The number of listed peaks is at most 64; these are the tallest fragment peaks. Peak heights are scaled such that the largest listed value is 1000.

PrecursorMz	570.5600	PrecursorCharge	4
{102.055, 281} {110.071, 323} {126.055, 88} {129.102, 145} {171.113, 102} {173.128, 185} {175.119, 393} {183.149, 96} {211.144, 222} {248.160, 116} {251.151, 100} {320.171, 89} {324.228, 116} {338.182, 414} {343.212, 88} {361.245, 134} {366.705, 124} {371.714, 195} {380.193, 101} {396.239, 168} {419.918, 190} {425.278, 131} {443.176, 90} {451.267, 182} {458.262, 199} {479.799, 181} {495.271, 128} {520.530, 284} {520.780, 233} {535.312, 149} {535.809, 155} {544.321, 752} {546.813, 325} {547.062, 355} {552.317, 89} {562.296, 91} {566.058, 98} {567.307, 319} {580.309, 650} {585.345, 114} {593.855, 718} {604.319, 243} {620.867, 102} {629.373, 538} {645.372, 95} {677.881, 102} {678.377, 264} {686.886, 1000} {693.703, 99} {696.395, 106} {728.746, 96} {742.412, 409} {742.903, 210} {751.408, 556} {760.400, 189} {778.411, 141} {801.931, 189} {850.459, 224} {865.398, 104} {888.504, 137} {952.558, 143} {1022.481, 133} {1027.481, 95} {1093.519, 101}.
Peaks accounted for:
y11(2+) 686.89
y8(2+) 544.32
y9(2+) 593.86
b5 580.31
y12(2+) 751.41
y10(2+) 629.37
b3 338.18
y1 175.12
imm H 110.07
y14(3+) 567.31
y17(4+) 520.53
imm E 102.06
y11-17(2+) 678.38
y17(4+) 13C 520.78
y14(2+) 850.46
y11(3+) 458.26
y10(3+) 419.92
y13(2+) 801.93
b7-18 760.40
a2 173.13
b4 451.27
y7(2+) 479.80
y9(3+) 396.24
y8-17(2+) 535.81
y8-18(2+) 535.31
b7 778.41
b9 1022.48
y9-17(2+) 585.35
int(AV) 171.11
y11-18(2+) 677.88
b10 1093.52
int(HIE) 380.19
int(LH) 251.15
y17(3+) 693.70
parent-18(4+) 566.06
b5-18 562.30
int(PTED) 443.18
b3-18 320.17
a5 552.32
Top candidate: SLHIEPTEDAVETLRKERR 99%
PTMs: none
Molecular formula: C96H163N31O33
Calculated mass: 2278.2030 Da
Precursor mass error: +3.5 ppm
Explained intensity: 72%
Cleavages seen: 12 of 18
Order not fixed by the main ion series: S1-L2, T13-R18

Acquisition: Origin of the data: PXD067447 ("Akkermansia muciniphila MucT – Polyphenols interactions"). The biological material was derived from Akkermansia muciniphila ATCC BAA-835. The sample: strain: MucT (ATCC BAA-835); material: cells; medium: basal medium; treatment: vehicle control; time: 21 h. The protease here was trypsin. Instrument and fragmentation method: Orbitrap Exploris 480, HCD.